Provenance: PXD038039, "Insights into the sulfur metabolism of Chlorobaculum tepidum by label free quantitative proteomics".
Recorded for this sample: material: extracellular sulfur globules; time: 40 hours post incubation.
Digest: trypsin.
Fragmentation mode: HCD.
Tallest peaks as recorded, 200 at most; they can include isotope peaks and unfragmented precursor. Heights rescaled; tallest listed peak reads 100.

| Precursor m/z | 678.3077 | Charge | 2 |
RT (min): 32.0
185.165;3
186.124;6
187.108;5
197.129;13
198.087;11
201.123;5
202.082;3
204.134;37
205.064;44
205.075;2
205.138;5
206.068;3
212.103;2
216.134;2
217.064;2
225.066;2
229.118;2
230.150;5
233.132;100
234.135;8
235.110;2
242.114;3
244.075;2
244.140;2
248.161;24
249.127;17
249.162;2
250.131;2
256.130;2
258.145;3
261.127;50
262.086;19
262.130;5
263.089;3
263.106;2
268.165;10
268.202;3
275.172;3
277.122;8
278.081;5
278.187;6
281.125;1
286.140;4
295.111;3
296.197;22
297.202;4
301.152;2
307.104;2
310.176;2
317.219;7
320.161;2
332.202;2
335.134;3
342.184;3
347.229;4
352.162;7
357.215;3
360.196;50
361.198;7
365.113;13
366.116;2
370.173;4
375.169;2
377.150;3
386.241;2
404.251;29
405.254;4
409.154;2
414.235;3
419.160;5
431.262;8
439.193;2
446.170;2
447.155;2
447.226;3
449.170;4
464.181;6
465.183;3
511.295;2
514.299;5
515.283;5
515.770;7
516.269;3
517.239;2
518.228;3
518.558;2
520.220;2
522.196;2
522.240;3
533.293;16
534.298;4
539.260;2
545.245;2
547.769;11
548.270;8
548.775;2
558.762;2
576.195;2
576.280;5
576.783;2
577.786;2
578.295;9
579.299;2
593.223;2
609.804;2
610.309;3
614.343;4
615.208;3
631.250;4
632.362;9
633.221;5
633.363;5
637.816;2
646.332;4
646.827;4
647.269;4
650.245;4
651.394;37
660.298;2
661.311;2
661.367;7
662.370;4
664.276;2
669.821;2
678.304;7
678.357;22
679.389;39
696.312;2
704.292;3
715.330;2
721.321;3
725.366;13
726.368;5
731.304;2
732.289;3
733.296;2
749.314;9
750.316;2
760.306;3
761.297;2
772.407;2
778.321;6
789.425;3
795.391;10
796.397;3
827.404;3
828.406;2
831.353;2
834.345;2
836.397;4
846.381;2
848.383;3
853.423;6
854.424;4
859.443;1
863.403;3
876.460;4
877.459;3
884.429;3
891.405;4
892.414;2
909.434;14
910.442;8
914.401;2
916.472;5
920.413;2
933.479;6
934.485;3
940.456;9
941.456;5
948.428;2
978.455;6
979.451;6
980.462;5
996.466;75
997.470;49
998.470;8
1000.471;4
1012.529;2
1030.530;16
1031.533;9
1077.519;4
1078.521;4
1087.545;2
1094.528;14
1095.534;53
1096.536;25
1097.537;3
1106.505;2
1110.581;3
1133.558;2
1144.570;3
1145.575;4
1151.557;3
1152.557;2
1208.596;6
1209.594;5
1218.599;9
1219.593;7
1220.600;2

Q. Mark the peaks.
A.
* 186.124 = y2-H2O
* 187.108 = y2-NH3
* 198.087 = b3-CH4SO
* 204.134 = y2
* 205.064 = b2
* 205.138 = y2 isotope
* 206.068 = b2 isotope
* 212.103 = internal GGP
* 242.114 = internal PGS
* 244.075 = b3-H2O
* 262.086 = b3
* 263.089 = b3 isotope
* 317.219 = y3
* 352.162 = b5-CH4SO
* 370.173 = internal PGSQ
* 375.169 = internal M(ox)NI
* 409.154 = internal FM(ox)N
* 414.235 = y4-NH3
* 431.262 = y4
* 439.193 = b6-CH4SO
* 514.299 = y5-CH4SO
* 515.770 = y10-CH4SO++
* 516.269 = y10-CH4SO++ isotope
* 517.239 = internal PGSQF
* 522.240 = internal FM(ox)NI
* 539.260 = y10-NH3++
* 547.769 = y10++
* 548.270 = y10++ isotope
* 548.775 = y10++ 2nd isotope
* 576.280 = y11++
* 576.783 = y11++ isotope
* 578.295 = y5
* 579.299 = y5 isotope
* 631.250 = b7
* 661.367 = y6-CH4SO
* 662.370 = y6-CH4SO isotope
* 664.276 = internal PGSQFM(ox)
* 678.304 = precursor++
* 725.366 = y6
* 726.368 = y6 isotope
* 760.306 = b8-H2O
* 761.297 = b8-NH3
* 778.321 = b8
* 789.425 = y7-CH4SO
* 836.397 = y7-NH3
* 853.423 = y7
* 854.424 = y7 isotope
* 876.460 = y8-CH4SO
* 877.459 = y8-CH4SO isotope
* 933.479 = y9-CH4SO
* 934.485 = y9-CH4SO isotope
* 940.456 = y8
* 941.456 = y8 isotope
* 1030.530 = y10-CH4SO
* 1031.533 = y10-CH4SO isotope
* 1094.528 = y10
* 1144.570 = y12-CH4SO
* 1145.575 = y12-CH4SO isotope
* 1151.557 = y11
* 1152.557 = y11 isotope

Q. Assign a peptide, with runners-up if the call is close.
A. {"M(ox)GGPGSQFM(ox)NIGK": 0.99}

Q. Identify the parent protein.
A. ATP-dependent zinc metalloprotease FtsH (ftsH-1, Q8KG41), residues 167 to 179.